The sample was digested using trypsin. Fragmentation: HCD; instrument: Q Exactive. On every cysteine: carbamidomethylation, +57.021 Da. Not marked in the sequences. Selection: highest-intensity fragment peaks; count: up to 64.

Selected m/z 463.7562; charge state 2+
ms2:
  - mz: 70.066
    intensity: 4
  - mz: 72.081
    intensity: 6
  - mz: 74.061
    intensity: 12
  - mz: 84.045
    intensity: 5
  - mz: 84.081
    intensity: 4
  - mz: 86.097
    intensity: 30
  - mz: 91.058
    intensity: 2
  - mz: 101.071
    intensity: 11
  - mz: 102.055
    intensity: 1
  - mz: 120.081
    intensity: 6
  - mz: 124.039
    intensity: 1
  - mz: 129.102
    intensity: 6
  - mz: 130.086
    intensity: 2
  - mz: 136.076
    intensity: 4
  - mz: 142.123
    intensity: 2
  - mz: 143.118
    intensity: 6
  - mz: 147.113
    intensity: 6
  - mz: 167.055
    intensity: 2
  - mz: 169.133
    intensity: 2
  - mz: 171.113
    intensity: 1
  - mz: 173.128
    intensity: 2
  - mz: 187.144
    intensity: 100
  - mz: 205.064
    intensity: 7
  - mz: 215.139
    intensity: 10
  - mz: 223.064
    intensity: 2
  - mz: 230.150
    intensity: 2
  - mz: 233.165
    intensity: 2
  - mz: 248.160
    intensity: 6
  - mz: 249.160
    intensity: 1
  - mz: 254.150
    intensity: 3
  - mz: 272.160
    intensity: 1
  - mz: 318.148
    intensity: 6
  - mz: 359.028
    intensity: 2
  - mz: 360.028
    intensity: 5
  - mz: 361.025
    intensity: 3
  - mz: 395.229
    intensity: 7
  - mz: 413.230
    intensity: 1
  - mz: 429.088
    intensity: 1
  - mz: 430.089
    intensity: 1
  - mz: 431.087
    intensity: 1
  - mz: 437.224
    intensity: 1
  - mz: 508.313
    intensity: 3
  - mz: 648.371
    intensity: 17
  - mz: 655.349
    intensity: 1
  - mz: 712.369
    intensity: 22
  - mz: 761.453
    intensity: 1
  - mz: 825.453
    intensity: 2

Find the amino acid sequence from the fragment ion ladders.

In neutral form, the 2+ precursor at m/z 463.7562 has a mass of 925.498 Da.

The y-ion series, read from the C-terminus, with a start of 19.018 (water plus a proton):
y1 147.113: +128.095 = K
y2 248.160: +101.047 = T
y3 395.229: +147.069 = F
y4 508.313: +113.084 = L/I
y5 655.349: +147.036 = M(+15.99)
y6 712.369: +57.020 = G
y7 825.453: +113.084 = L/I
Subtract the last y ion from the whole peptide (MH+): 101.05 = T

The b series goes from the N-terminus, and its starting value is a proton (1.007):
b2 215.139: +214.132 = perhaps L/I + T (order unknown)
b3 272.160: +57.021 = G

Sequence matched: TLGM[Oxidation]IFTK (theoretical mass 925.494 Da). Telling L from I takes more than these masses.

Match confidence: firm
Peak annotations: 74.06 is a1, 84.08 is immonium K-NH3, 86.10 is immonium L/I, 120.08 is immonium F, 129.10 is y1-H2O, 130.09 is y1-NH3, 143.12 is int LG-CO, 147.11 is y1, 171.11 is int LG, 187.14 is a2, 205.06 is int GM[Oxidation], 215.14 is b2, 230.15 is y2-H2O, 248.16 is y2, 254.15 is b3-H2O, 272.16 is b3, 318.15 is int LGM[Oxidation], 395.23 is y3, 413.23 is y7²⁺, 508.31 is y4, 648.37 is y6-CH4SO, 655.35 is y5, 712.37 is y6, 761.45 is y7-CH4SO, 825.45 is y7